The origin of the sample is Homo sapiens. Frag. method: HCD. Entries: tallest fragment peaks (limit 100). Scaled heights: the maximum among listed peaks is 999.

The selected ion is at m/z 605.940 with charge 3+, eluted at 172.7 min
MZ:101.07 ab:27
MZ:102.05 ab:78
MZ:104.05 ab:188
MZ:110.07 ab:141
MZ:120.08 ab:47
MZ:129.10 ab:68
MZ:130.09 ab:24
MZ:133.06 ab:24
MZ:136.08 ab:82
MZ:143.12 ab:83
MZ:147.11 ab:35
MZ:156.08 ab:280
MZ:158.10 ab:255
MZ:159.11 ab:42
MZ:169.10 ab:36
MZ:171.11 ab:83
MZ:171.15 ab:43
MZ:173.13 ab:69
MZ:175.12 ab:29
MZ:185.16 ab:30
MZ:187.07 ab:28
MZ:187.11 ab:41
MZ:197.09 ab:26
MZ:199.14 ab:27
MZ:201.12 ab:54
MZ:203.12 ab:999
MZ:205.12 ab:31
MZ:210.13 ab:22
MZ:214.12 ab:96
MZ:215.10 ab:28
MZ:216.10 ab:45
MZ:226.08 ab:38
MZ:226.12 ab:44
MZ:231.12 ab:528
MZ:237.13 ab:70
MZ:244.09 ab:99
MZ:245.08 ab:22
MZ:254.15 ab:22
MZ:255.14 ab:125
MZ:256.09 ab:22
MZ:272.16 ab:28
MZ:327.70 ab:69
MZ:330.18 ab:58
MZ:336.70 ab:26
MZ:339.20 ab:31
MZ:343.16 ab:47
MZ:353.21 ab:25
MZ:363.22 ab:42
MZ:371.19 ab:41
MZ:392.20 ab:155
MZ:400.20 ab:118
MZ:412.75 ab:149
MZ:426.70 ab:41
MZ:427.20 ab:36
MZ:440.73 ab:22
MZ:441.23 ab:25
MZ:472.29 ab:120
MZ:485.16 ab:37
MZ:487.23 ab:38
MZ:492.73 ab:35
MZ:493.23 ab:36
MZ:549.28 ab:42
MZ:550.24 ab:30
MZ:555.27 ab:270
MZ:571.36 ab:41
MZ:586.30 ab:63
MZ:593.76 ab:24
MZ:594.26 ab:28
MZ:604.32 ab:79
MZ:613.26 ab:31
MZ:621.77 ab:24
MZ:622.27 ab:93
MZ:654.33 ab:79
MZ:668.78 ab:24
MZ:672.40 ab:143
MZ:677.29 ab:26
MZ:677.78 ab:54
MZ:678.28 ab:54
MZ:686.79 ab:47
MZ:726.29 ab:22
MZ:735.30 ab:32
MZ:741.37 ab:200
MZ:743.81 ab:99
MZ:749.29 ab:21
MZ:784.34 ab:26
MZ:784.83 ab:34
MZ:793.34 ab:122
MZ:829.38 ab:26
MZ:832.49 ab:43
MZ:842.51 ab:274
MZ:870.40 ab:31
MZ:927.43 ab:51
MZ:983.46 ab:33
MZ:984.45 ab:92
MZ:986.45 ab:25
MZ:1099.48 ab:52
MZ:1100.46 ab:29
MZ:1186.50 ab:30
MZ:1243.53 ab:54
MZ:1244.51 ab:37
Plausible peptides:
#1 MVVNEGSDGGQ(+0.98)SVYHVH: highly likely, 90%
Molecular formula: C76H114N22O28S | Explained intensity: 67% | Bonds covered: 15 of 16 | From protein: Adenosine 5'-monophosphoramidase HINT1 (HINT1, P49773) | Position in protein: 96-112 | Protein's organism: Homo sapiens | Order not fixed by the main ion series: M1-V2
Assignments: {"156.08": "y1", "255.14": "y2", "392.20": "y3", "555.27": "y4", "654.33": "y5", "741.37": "y6", "371.19": "y6(2+)", "870.40": "y7", "927.43": "y8", "984.45": "y9", "492.73": "y9(2+)", "1099.48": "y10", "550.24": "y10(2+)", "593.76": "y11(2+)", "1243.53": "y12", "622.27": "y12(2+)", "686.79": "y13(2+)", "743.81": "y14(2+)", "793.34": "y15(2+)", "231.12": "b2", "330.18": "b3", "237.13": "y2-H2O", "426.70": "y7-H2O(2+)", "677.78": "y13-H2O(2+)", "678.28": "y13-NH3(2+)", "735.30": "y14-NH3(2+)", "784.34": "y15-H2O(2+)", "784.83": "y15-NH3(2+)", "427.20": "b4-NH3", "613.26": "b6-NH3", "1244.51": "b13-NH3", "203.12": "a2", "159.11": "int. SV-CO", "169.10": "int. SV-H2O", "171.15": "int. VV-CO", "187.07": "int. EG", "187.11": "int. SV", "199.14": "int. VV", "214.12": "int. VN", "216.10": "int. NE-CO", "226.08": "int. NE-H2O", "244.09": "int. NE", "343.16": "int. VNE", "400.20": "int. VYH", "487.23": "int. SVYH", "102.05": "immonium E", "104.05": "immonium M", "110.07": "immonium H", "136.08": "immonium Y", "493.23": "y9(2+) iso1", "594.26": "y11(2+) iso1"}